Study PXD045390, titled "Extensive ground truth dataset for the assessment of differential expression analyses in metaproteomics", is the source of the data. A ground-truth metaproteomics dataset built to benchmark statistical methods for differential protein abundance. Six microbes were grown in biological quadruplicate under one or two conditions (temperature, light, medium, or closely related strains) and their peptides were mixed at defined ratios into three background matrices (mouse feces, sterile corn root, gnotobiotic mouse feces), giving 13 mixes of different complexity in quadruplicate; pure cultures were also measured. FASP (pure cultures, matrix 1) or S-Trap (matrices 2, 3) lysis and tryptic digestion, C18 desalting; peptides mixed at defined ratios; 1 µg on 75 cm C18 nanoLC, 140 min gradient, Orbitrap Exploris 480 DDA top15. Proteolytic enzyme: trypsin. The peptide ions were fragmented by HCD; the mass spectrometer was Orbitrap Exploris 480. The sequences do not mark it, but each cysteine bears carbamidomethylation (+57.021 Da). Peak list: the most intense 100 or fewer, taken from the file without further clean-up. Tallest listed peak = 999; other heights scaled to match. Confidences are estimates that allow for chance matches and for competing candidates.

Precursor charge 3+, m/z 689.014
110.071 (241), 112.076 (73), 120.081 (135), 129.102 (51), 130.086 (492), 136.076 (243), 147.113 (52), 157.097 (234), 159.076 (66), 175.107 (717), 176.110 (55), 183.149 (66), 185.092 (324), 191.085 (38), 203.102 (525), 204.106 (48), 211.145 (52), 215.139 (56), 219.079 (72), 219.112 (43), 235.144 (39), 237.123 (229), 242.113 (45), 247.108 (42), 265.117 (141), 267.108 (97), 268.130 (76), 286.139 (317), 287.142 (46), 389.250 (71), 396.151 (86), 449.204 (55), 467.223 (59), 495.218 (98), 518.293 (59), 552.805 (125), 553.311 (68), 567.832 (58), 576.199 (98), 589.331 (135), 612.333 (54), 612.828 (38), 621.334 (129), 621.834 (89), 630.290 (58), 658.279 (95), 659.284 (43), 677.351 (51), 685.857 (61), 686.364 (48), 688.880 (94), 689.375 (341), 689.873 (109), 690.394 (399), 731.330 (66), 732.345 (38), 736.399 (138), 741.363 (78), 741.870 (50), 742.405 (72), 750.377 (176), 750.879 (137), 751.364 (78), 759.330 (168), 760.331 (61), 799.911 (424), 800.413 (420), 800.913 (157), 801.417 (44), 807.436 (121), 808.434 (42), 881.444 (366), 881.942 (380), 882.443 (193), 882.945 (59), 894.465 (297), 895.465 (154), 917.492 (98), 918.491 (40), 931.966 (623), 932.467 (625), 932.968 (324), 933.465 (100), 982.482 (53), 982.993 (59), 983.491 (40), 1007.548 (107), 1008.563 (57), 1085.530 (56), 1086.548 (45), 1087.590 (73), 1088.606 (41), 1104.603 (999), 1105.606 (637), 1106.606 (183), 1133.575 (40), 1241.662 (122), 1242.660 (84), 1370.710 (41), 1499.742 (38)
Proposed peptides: {"TTTYVEEHPLSAFAETLR": "high, 99%"}
PTMs: none
Chemical formula: C92H141N23O31
Theoretical neutral mass: 2064.0164 Da
Residues whose order the peaks leave open: T16-R18
Matched peaks: y3 (389.250) | y4 (518.293) | y5 (589.331) | y6 (736.399) | y7 (807.436) | y8 (894.465) | y9 (1007.548) | y10 (1104.603) | y10 2+ (552.805) | y11 (1241.662) | y11 2+ (621.334) | y12 (1370.710) | y12 2+ (685.857) | y13 (1499.742) | y13 2+ (750.377) | y14 2+ (799.911) | y15 2+ (881.444) | y16 2+ (931.966) | y17 2+ (982.482) | b2 (203.102) | y11-H2O 2+ (612.333) | b2-H2O (185.092) | b3-H2O (286.139) | b4-H2O (449.204) | a2 (175.107) | internal SA (159.076) | internal PL-CO (183.149) | internal PL (211.145) | internal TL (215.139) | internal AF (219.112) | internal TY-CO (237.123) | internal TY-H2O (247.108) | internal TY (265.117) | internal EH (267.108) | internal EEH (396.151) | internal VEEH (495.218) | Imm-H (110.071) | Imm-F (120.081) | Imm-Y (136.076) | a2 M+1 (176.110) | b2 M+1 (204.106) | b3-H2O M+1 (287.142) | y10 2+ M+1 (553.311) | y11 2+ M+1 (621.834) | y12 2+ M+1 (686.364) | y13 2+ M+1 (750.879) | y14 2+ M+1 (800.413) | y14 2+ M+2 (800.913) | y14 2+ M+3 (801.417) | y7 M+1 (808.434) | y15 2+ M+1 (881.942) | y15 2+ M+2 (882.443) | y15 2+ M+3 (882.945) | y8 M+1 (895.465) | y16 2+ M+1 (932.467) | y16 2+ M+2 (932.968) | y16 2+ M+3 (933.465) | y17 2+ M+1 (982.993) | y17 2+ M+2 (983.491) | y10 M+1 (1105.606) | y10 M+2 (1106.606) | y11 M+1 (1242.660)